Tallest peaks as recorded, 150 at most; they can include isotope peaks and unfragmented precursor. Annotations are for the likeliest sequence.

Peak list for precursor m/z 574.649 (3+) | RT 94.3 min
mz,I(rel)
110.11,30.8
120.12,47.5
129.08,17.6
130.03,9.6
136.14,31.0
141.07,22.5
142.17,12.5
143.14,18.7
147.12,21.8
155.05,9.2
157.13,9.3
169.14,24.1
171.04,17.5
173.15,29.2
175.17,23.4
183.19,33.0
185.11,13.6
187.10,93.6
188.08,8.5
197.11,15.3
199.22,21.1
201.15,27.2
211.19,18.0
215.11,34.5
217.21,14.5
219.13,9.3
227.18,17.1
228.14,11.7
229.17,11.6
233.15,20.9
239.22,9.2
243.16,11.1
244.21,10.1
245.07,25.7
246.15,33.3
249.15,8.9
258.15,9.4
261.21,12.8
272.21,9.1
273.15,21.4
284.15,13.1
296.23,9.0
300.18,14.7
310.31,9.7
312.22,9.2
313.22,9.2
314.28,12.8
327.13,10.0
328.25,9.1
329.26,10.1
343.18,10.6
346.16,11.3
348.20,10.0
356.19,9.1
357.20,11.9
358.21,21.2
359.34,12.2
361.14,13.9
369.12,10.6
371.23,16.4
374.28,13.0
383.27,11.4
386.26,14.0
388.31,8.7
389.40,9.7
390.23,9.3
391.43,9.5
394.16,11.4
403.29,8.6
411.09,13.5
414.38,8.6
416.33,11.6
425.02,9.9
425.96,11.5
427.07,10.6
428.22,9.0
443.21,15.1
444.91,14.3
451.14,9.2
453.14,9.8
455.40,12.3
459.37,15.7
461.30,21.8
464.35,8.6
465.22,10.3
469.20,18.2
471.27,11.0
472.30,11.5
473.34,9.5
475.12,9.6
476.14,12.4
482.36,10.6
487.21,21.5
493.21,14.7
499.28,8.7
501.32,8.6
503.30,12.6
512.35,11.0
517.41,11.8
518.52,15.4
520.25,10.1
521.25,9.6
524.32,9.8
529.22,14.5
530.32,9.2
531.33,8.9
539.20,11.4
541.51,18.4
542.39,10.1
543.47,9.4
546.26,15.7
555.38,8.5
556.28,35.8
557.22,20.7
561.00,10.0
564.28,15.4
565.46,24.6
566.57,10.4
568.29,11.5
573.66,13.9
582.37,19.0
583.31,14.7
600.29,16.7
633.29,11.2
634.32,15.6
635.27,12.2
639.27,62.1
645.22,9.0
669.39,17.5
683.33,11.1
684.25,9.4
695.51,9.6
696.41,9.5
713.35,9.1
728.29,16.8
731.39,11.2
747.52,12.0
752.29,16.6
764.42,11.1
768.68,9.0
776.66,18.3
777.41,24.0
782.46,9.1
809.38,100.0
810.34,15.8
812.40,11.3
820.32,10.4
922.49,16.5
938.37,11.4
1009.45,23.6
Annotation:
ion	m/z
y1-H2O	129.08
immonium Y	136.14
y1	147.12
a2	187.10
b2-H2O	197.11
b2	215.11
y2	246.15
b3-H2O	284.15
y3	361.14
b5-H2O	469.20
y4	476.14
b5	487.21
b6	600.29
y5	639.27
b7	713.35
y6	752.29
y7	809.38
y7 isotope	810.34
y8	922.49
y9	1009.45
Call: TLSNALLSLGIYDDVK
Certainty: 99%
Other candidates: none
PTMs: none | Formula: C77H128N18O26 | Calculated mass: 1720.9247 Da | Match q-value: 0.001 | Neutral mass: 1720.925 Da | Order taken from the database: T1-L2, S3-A5

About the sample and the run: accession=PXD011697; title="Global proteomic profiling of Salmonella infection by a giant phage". The sample was taken from Salmonella phage SPN3US. Sample details: material: cells; medium: M9CA medium with glucose. Proteolysis: trypsin. The instrument used was Orbitrap Fusion Lumos. Fragment tolerance: 0.5 m/z.